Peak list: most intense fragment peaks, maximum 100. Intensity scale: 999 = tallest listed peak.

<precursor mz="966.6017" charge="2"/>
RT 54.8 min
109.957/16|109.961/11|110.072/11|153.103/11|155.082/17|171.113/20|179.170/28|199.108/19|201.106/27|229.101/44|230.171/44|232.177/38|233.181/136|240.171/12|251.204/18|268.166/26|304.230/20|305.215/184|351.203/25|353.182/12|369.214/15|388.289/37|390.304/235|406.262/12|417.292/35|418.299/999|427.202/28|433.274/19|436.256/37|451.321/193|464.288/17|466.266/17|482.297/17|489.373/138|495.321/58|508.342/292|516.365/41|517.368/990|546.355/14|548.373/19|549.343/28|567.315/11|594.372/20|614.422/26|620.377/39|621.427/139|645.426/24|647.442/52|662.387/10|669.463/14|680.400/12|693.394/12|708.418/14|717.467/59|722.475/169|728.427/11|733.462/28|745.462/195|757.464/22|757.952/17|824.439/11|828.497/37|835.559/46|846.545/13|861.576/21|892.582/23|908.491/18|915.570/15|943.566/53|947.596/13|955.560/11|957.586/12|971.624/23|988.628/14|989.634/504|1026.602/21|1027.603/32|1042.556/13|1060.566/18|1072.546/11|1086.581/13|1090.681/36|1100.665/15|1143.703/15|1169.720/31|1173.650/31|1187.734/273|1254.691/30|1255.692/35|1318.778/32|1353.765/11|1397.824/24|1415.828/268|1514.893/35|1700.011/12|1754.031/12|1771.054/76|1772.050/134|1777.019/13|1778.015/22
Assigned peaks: 155.082: int(PG), 171.113: int(GL), 199.108: int(PT), 201.106: int(PM-CO), 229.101: int(PM), 268.166: int(PGL), 305.215: intact tag, 353.182: int(PTPG), 369.214: int(TPGL), 390.304: a1+, 418.299: b1+, 427.202: int(PMPT), 451.321: y1+, 466.266: int(PTPGL), 482.297: int(PGLTL), 489.373: a2+, 495.321: y7++, 508.342: y2+, 517.368: b2+, 567.315: int(PTPGLT), 594.372: y9++, 614.422: b3+, 621.427: y3+, 708.418: y11++, 717.467: a4+, 722.475: y4+, 745.462: b4+, 757.952: y12++, 835.559: y5+, 892.582: y6+, 915.570: a6+, 943.566: b6+, 957.586: p-H2O++, 971.624: y7-H2O+, 989.634: y7+, 1090.681: y8+, 1169.720: y9-H2O+, 1187.734: y9+, 1318.778: y10+, 1397.824: y11-H2O+, 1415.828: y11+, 1514.893: y12+
Rank 1: [TMTpro]-LVPMPTPGLTLGK[TMTpro]
Confidence: 99%
Molecular formula: C77[13C]14H156N16[15N]4O22S
Monoisotopic mass: 1931.1775 Da
Error: +5.9 ppm
Intensity explained: 78%
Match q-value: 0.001
Protein match: Short-chain specific acyl-CoA dehydrogenase, mitochondrial (ACADS, P16219)
Position in protein: 214-226
Specificity: one end was not made by the enzyme
Order not fixed by the main ion series: none

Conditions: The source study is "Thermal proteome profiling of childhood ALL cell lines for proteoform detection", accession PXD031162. Species of origin: Homo sapiens. Peptides were generated by digestion with trypsin. For these measurements the instrument was Q Exactive HF and fragmentation was done by HCD.